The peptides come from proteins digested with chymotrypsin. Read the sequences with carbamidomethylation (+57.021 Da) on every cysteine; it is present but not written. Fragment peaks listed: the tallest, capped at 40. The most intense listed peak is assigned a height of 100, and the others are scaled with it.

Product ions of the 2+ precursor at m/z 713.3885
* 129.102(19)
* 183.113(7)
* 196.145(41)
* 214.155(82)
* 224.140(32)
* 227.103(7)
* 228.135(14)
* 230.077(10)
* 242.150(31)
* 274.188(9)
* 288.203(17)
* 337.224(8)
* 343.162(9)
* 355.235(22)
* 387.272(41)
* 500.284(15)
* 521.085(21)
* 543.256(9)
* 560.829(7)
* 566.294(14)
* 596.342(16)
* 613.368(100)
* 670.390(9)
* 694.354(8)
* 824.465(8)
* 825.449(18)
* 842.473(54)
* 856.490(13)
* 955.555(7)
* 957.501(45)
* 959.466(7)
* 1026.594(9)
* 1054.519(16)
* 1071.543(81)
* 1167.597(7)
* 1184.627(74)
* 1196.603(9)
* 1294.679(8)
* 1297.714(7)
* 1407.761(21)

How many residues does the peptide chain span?
Length: 12 residues.

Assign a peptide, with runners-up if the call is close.
  QLLNDQTPEVRL, very high

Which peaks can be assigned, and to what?
ion	m/z
y5	613.368
a2	214.155
y9	1071.543
y10	1184.627
y7	842.473
y8	957.501
y3	387.272
b2-H2O	224.140
b2	242.150
b3	355.235
y7-NH3	825.449
y2	288.203
y5-NH3	596.342
y9-NH3	1054.519
int(LN)	228.135
b5-H2O	566.294
int(ND)	230.077
int(LND)	343.162
y7-H2O	824.465
b3-H2O	337.224
b11	1294.679
b6-H2O	694.354
int(PE)	227.103
y11	1297.714
y10-NH3	1167.597